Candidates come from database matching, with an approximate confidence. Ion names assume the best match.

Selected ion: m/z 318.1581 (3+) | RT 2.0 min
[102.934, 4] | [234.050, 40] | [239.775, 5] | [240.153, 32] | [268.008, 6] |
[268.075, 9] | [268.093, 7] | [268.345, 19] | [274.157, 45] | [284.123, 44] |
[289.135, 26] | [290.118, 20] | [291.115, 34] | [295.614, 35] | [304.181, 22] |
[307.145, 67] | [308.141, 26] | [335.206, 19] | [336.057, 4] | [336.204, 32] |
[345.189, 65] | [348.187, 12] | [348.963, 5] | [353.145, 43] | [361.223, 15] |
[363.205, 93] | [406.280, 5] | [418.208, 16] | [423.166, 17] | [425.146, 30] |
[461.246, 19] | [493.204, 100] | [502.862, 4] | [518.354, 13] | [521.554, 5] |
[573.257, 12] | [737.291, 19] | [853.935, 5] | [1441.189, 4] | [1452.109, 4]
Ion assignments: y2 (307.145), y4 (493.204), b3 (363.205), y2-H2O (289.135), y2-NH3 (290.118), b2-H2O (274.157), b3-H2O (345.189), a3 (335.206), internal PAD (284.123)
Suggested sequence: KYAPADC(+57.02)K
Confidence: 80%
Could also be: other (confidence 20%)
Neutral mass: 951.452 Da

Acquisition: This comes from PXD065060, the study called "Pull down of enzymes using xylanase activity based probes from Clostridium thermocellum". Organism of origin: Acetivibrio thermocellus DSM 2360. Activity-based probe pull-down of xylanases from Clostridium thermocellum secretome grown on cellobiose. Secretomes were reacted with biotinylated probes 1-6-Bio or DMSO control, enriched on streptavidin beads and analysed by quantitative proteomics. Recorded for this sample: strain: DSM 2360; material: secretome; medium: MTC medium with cellobiose. The digestion used trypsin. Measurements were performed with timsTOF HT as the instrument.